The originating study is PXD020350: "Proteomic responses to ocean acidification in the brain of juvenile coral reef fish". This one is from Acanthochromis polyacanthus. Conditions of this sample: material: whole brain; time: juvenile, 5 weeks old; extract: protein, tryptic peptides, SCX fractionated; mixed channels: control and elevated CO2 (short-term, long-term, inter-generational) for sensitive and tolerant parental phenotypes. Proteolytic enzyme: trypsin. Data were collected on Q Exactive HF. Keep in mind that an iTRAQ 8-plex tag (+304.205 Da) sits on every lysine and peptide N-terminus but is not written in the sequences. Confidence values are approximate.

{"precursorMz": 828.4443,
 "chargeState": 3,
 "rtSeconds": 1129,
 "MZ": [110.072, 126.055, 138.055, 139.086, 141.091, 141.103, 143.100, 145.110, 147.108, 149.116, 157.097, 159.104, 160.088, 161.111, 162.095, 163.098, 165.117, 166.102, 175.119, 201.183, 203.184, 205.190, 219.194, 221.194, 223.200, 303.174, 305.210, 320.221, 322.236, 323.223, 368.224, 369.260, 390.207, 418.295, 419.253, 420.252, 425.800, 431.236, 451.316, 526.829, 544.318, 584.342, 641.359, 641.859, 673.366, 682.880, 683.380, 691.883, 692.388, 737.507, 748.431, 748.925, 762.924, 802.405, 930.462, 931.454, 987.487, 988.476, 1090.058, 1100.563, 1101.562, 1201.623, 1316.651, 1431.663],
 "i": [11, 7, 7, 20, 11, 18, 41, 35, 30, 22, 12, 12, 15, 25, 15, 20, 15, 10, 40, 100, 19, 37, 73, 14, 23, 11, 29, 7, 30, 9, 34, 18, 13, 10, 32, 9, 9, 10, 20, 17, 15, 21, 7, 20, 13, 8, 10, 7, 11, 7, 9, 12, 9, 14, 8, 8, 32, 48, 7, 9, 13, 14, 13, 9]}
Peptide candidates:
* KLSDDN[+0.9840]TIGQEEIQQR (very high)
Mods: deamidation on N6 | Monoisotopic mass: 2482.3125 Da | Error: -0.6 ppm | Intensity explained: 28% | Backbone bonds with an ion: 14 of 15 | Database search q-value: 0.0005 | Protein match: Spectrin alpha chain, non-erythrocytic 1 (A0A3Q1EVZ1) | Residues: 1711-1726 | Taxon: Acanthochromis polyacanthus | Residues whose order the peaks leave open: S3-D4
Peak identities:
ion	m/z
y1	175.119
y2	303.174
y3	431.236
y4	544.318
y5	673.366
y6	802.405
y7	930.462
y8	987.487
y9	1100.563
y10	1201.623
y11	1316.651
y12	1431.663
b1	737.507
b1^2	369.260
b2^2	425.800
b4^2	526.829
b5^2	584.342
b6^2	641.859
b7^2	692.388
b8^2	748.925
b7-18^2	683.380
tag ion	305.210